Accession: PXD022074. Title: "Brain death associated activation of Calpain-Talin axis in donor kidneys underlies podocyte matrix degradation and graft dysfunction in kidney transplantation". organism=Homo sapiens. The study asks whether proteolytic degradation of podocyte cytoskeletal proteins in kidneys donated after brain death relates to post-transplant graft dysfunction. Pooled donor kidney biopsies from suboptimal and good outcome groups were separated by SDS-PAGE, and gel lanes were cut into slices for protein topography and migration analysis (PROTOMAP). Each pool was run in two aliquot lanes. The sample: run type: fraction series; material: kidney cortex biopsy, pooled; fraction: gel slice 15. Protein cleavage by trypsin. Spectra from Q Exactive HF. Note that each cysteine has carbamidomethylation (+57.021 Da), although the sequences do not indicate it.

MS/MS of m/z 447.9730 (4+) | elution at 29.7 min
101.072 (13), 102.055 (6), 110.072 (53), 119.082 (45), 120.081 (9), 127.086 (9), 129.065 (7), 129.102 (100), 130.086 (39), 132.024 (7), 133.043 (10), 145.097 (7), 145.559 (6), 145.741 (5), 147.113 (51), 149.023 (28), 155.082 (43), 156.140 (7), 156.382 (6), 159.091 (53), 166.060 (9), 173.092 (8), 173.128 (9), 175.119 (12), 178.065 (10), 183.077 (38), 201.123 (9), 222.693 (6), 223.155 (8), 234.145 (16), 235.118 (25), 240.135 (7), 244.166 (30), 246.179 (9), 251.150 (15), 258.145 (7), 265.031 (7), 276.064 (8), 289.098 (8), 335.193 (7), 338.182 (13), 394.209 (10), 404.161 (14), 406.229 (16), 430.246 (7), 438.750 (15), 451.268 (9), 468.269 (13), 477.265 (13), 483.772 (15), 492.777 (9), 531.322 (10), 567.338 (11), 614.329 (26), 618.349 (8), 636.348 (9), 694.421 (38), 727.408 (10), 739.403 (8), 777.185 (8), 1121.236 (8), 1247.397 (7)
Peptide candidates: {"TCQQTWEKLHAATSK": "99%"}
Modified residues: only the fixed ones | Chemical formula: C76H121N23O25S | Matched intensity: 42% | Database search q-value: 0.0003 | Protein's organism: Homo sapiens | Neutral mass: 1787.863 Da | Stretches of unproven order: T1-W6, E7-K8
Labelled peaks:
y1-H2O 129.102
immonium W 159.091
immonium H 110.072
y1 147.113
y1-NH3 130.086
y6 614.329
y2 234.145
y4 406.229
y9-H2O 2+ 483.772
y5 477.265
immonium Q 101.072
y7 727.408
immonium C(cam) 133.043
y9 2+ 492.777
y3 335.193
immonium E 102.055